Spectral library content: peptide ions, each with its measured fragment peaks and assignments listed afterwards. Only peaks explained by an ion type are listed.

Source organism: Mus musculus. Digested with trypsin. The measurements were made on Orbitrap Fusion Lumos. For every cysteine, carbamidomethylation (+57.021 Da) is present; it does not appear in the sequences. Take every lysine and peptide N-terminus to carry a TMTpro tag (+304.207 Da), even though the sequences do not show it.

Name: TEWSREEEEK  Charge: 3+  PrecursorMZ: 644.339
1. 159.092|24 = imm W
2. 305.214|85 = intact tag
3. 378.267|10 = a1
4. 406.262|39 = b1
5. 451.319|100 = y1
6. 535.304|49 = b2
7. 580.362|20 = y2
8. 693.389|11 = a3
9. 709.404|11 = y3
10. 721.385|79 = b3
11. 808.413|11 = b4
12. 947.489|9 = b5-NH3
13. 967.482|9 = y5
14. 1396.700|10 = y8
15. 1930.998|47 = prec
ID confidence: 0.99

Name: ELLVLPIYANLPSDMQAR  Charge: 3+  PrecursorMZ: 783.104
1. 136.075|14 = imm Y
2. 175.119|8 = y1
3. 183.149|20 = int LP-CO
4. 186.087|2 = int AN
5. 200.139|2 = int NL-CO
6. 207.112|3 = int YA-CO
7. 211.144|14 = int LP
8. 228.134|3 = int NL
9. 235.107|4 = int YA
10. 246.156|2 = y2
11. 300.119|6 = int PSD
12. 305.214|5 = intact tag
13. 349.150|6 = int YAN
14. 374.208|9 = int PIY
15. 431.159|2 = int PSDM
16. 434.256|17 = b1
17. 445.244|4 = int PIYA
18. 462.234|2 = int IYAN
19. 505.254|28 = y4
20. 519.346|2 = a2
21. 547.340|29 = b2
22. 559.217|3 = int PSDMQ
23. 559.287|4 = int PIYAN
24. 620.281|3 = y5
25. 630.254|2 = int PSDMQA
26. 632.430|7 = a3
27. 660.424|75 = b3
28. 672.371|3 = int PIYANL
29. 707.314|7 = y6
30. 731.497|4 = a4
31. 759.492|100 = b4
32. 787.341|7 = y7-NH3
33. 804.365|84 = y7
34. 844.581|3 = a5
35. 872.576|81 = b5
36. 917.448|10 = y8
37. 969.630|4 = b6
38. 1014.467|5 = y9-NH3
39. 1031.491|21 = y9
40. 1082.712|8 = b7
41. 1085.504|3 = y10-NH3
42. 1102.528|18 = y10
43. 1248.567|5 = y11-NH3
44. 1265.591|17 = y11
45. 1378.674|3 = y12
46. 1458.702|3 = y13-NH3
47. 1475.726|12 = y13
ID confidence: 0.99

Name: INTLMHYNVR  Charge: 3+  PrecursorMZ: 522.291
1. 110.071|44 = imm H
2. 136.076|33 = imm Y
3. 158.092|6 = y1-NH3
4. 175.119|23 = y1
5. 257.160|5 = y2-NH3
6. 269.106|13 = int MH
7. 273.134|8 = int HY-CO
8. 278.113|9 = int YN
9. 301.129|10 = int HY
10. 305.214|36 = intact tag
11. 371.203|6 = y3-NH3
12. 388.230|13 = y3
13. 390.303|11 = a1
14. 418.298|40 = b1
15. 432.170|6 = int MHY
16. 504.346|9 = a2
17. 514.240|5 = int HYNV
18. 532.341|58 = b2
19. 551.293|66 = y4
20. 605.394|12 = a3
21. 615.378|17 = b3-H2O
22. 633.389|65 = b3
23. 671.325|7 = y5-NH3
24. 688.352|100 = y5
25. 718.478|8 = a4
26. 728.461|6 = b4-H2O
27. 746.472|27 = b4
28. 819.392|65 = y6
29. 877.512|13 = b5
30. 932.475|17 = y7
31. 1033.522|10 = y8
32. 1147.565|20 = y9
ID confidence: 0.99

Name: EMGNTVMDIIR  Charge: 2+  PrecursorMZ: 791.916
1. 158.092|10 = y1-NH3
2. 175.118|72 = y1
3. 271.176|14 = y2-NH3
4. 288.202|18 = y2
5. 305.214|38 = intact tag
6. 384.260|7 = y3-NH3
7. 401.286|100 = y3
8. 406.262|12 = a1
9. 434.257|30 = b1
10. 516.311|9 = y4
11. 565.296|9 = b2
12. 622.319|10 = b3
13. 736.360|14 = b4
14. 746.424|7 = y6
15. 819.397|12 = b5-H2O
16. 837.408|20 = b5
17. 847.471|6 = y7
18. 936.475|11 = b6
19. 944.487|9 = y8-NH3
20. 1018.534|8 = y9
21. 1149.572|27 = y10
22. 1182.542|20 = b8
ID confidence: 0.99